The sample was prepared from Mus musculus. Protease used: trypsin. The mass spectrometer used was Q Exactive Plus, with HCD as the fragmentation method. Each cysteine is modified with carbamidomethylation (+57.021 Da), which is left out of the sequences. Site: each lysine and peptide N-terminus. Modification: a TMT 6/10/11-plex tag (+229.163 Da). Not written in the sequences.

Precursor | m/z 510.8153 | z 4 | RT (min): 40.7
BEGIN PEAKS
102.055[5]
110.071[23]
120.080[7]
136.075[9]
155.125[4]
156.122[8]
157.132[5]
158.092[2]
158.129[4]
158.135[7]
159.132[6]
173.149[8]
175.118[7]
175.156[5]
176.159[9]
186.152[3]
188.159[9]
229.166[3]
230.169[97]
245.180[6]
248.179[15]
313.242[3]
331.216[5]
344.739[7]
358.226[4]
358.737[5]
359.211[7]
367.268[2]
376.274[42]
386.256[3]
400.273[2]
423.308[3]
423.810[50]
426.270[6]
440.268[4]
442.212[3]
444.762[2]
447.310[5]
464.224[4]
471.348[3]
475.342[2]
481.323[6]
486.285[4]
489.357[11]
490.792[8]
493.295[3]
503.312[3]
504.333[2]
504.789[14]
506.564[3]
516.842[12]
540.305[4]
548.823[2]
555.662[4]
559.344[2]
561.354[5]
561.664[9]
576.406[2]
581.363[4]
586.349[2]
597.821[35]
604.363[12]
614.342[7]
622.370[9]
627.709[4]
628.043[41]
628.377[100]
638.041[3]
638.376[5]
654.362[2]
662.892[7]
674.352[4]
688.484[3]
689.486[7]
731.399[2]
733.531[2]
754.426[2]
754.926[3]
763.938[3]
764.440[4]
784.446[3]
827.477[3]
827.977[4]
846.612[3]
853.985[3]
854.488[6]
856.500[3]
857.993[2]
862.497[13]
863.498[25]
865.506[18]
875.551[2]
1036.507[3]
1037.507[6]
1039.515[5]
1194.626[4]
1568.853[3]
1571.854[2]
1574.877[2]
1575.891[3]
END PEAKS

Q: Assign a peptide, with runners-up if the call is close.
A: EKYEADLKK
How sure: firm

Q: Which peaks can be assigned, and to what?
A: y1 376.274, y2 733.531, y2++ 367.268, y2+++ 245.180, y3 846.612, y3++ 423.810, y4++ 481.323, y5++ 516.842, y6++ 581.363, y7++ 662.892, y8+++ 561.354, b1 359.211, b2++ 358.737, b3++ 440.268, b4++ 504.789, b5++ 540.305, b6 1194.626, b6++ 597.821, b7++ 654.362, b8+++ 555.662, b3-NH3 862.497, a1 331.216, precursor-NH3++++ 506.564, immonium E 102.055, immonium Y 136.075, tag ion 230.169

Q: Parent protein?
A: CCR4-NOT transcription complex subunit 3 (Cnot3, Q8K0V4), residues 42 to 50.